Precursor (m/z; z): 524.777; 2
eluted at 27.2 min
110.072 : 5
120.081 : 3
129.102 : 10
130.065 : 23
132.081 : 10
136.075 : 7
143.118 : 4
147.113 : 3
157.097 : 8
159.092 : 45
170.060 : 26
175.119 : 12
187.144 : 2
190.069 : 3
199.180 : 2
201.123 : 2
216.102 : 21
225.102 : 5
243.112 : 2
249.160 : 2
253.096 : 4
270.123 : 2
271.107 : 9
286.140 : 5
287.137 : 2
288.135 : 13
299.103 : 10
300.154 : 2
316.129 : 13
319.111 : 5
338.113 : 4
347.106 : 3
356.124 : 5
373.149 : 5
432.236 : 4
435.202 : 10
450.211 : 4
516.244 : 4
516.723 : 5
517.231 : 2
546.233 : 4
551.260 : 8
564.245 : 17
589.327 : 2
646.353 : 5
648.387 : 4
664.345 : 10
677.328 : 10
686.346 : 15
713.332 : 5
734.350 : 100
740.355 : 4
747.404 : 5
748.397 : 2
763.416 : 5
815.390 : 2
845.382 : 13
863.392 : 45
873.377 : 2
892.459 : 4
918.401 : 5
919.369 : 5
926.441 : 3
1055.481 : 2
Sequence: GVEVLTGMSR
Match probability: 90%
Theoretical neutral mass: 1047.5383 Da
Intensity explained: 11%
Backbone bonds with an ion: 6 of 9
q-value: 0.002
Neutral mass: 1047.539 Da
Stretches of unproven order: G1-V2, G7-S9
Fragment ions: 129.102 a2 | 157.097 b2 | 175.119 y1 | 286.140 b3 | 450.211 y4 | 551.260 y5 | 664.345 y6 | 763.416 y7 | 892.459 y8

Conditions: The specimen is from Scophthalmus maximus. Sample details: material: liver lipid droplets; time: 48 hours post-injection; treatment: PBS injection (control). Digestion: trypsin. Precursors were fragmented using HCD; instrument: Q Exactive HF.